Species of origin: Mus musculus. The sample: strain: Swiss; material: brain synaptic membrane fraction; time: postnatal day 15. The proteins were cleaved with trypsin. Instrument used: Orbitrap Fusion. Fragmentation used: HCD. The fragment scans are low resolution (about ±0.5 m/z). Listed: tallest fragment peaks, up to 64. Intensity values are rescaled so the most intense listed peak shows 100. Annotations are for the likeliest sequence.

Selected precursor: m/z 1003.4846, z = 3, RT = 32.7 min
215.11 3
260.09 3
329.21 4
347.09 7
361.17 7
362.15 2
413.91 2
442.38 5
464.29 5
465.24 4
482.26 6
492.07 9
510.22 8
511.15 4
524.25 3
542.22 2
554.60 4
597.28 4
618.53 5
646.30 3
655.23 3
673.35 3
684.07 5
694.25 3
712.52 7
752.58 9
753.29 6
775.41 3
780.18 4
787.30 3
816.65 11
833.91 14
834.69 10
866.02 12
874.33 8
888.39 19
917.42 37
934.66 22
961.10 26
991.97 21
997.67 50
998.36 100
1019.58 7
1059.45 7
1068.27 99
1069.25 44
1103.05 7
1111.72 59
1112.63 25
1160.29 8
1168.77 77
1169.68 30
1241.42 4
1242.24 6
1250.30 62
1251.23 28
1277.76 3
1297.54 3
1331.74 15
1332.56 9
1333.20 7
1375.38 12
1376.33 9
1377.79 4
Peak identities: y7^2 at 413.91, y8^2 at 442.38, y12^2 at 618.53, y13^2 at 684.07, y14^2 at 752.58, y15^2 at 816.65, y16^2 at 866.02, y17^2 at 934.66, y19^2 at 1019.58, y20^2 at 1068.27, y21^2 at 1111.72, y22^2 at 1168.77, y23^2 at 1250.30, y23^3 at 833.91, y24^2 at 1331.74, y24^3 at 888.39, y25^2 at 1375.38, y25^3 at 917.42, y26^3 at 961.10, b3 at 260.09, b4 at 347.09, b5 at 510.22, b6 at 673.35, b7 at 787.30, b8 at 874.33, b13 at 1377.79, b14^2 at 753.29, b4-H2O at 329.21, b5-H2O at 492.07, a5 at 482.26, parent-H2O^3 at 997.67
Possible sequences:
1. AGMSYYNSPGLHVQHMGASHGITRPSPR, 99%
PTMs: none; Mass error: +0.9 ppm; Matched intensity: 61%; Backbone bonds with an ion: 16 of 27; Neutral mass: 3007.432 Da; Stretches of unproven order: A1-G2, G10-L11, G17-H20, I22-R28